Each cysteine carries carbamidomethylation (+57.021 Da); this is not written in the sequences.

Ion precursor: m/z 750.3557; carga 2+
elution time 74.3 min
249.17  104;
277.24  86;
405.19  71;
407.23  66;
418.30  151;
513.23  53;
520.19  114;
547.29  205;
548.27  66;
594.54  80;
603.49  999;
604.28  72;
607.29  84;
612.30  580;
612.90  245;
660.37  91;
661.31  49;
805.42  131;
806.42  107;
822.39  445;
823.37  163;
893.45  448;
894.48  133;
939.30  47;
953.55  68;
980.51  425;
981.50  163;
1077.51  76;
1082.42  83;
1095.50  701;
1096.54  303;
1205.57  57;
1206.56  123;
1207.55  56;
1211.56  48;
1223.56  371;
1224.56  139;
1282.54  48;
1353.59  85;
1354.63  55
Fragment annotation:
- y4, 418.30
- y5, 547.29
- y7, 822.39
- y8, 893.45
- y9, 980.51
- y10, 1095.50
- y11, 1223.56
- y11^2, 612.30
- b2, 277.24
- b3, 405.19
- b4, 520.19
- b5, 607.29
- b7, 806.42
- b8, 953.55
- b9, 1082.42
- b10, 1211.56
- b11, 1282.54
- b12, 1353.59
- y7-NH3, 805.42
- y10-H2O, 1077.51
- y11-H2O, 1205.57
- y11-NH3, 1206.56
- y11-H2O^2, 603.49
- b6-H2O, 660.37
- a2, 249.17
- y7 isotope, 823.37
- y8 isotope, 894.48
- y9 isotope, 981.50
- y10 isotope, 1096.54
- y11-NH3 isotope, 1207.55
- y11 isotope, 1224.56
- b12 isotope, 1354.63
Leading candidate: LYQDSAQFEEAAK (prob. 0.99)
Formula: C66H98N16O24 | Calculated monoisotopic mass: 1498.6940 Da | Bonds covered: 11 of 12 | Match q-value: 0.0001 | Protein: Adventurous gliding motility protein U (B9G79_14345, A0A1Z3NB59) | Location: 757-769 | Stretches of unproven order: L1-Y2

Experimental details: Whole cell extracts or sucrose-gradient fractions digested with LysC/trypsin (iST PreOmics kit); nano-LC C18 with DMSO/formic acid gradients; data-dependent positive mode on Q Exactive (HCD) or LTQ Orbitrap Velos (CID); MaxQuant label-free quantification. Sample details: organism: Bdellovibrio bacteriovorus; material: cells; extract: sucrose gradient top fraction (soluble cytosolic proteins); method: LTQ Orbitrap Velos, CID, 120 min stepped gradient. Peptides were generated by digestion with trypsin. Ion dissociation was performed by CID. Fragments were measured at unit resolution, so match them within 0.5 m/z.